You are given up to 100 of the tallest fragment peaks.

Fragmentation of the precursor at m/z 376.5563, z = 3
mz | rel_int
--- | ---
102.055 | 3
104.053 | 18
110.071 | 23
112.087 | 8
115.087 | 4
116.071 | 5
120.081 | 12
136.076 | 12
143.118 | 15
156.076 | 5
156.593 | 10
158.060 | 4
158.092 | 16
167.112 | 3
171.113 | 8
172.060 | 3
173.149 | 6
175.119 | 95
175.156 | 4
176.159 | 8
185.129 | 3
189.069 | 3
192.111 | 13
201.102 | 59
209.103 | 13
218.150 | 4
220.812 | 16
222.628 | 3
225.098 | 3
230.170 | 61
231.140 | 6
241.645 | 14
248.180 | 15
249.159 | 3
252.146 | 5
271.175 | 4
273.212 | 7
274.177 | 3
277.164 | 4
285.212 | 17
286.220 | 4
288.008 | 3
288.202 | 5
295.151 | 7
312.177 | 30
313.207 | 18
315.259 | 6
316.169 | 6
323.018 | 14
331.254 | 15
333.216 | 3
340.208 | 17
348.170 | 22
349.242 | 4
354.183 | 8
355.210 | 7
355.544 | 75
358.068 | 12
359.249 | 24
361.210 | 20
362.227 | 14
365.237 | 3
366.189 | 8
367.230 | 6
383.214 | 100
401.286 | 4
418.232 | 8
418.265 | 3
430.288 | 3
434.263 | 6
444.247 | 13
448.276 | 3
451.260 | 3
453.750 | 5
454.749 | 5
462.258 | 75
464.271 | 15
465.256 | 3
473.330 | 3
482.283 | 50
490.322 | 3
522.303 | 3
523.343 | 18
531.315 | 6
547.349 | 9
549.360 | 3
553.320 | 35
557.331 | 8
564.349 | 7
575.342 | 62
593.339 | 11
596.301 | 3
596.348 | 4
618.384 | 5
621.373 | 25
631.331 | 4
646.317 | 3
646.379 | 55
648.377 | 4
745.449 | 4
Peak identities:
y1	175.119
y2	312.177
y2²⁺	156.593
y3	383.214
y3²⁺	192.111
y4	482.283
y4²⁺	241.645
y5	553.320
y5²⁺	277.164
b1	361.210
b2	462.258
b3	575.342
b4	646.379
b5	745.449
y1-NH3	158.092
y2-NH3	295.151
y3-NH3	366.189
y4-H2O	464.271
y4-NH3	465.256
b2-H2O	444.247
b3-H2O	557.331
a1	333.216
a2	434.263
a3	547.349
a4	618.384
int(AV-CO)	143.118
int(AV)	171.113
int(LA)	185.129
int(AH)	209.103
M immonium	104.053
H immonium	110.071
R-NH3 immonium	112.087
cleaved tag	230.170
Possible identities:
1. [+229.1629]-MTLAVAHR (confidence 99%)
PTMs: a TMT 6/10/11-plex tag on the N-terminus; Elemental formula: C46[13C]4H87N14[15N]O12S; Calculated monoisotopic mass: 1126.6484 Da; Precursor mass error: -1.2 ppm; Explained intensity: 57%; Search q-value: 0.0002; Neutral mass: 1126.647 Da; Residues the ladder does not order: none

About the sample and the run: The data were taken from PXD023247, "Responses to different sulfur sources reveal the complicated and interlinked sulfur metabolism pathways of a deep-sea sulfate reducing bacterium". Organism of origin: Oceanidesulfovibrio marinus. Conditions of this sample: run type: fraction series; strain: CS1; material: cells. Digestion was done with trypsin. Note that the data were acquired on Q Exactive Plus with HCD fragmentation.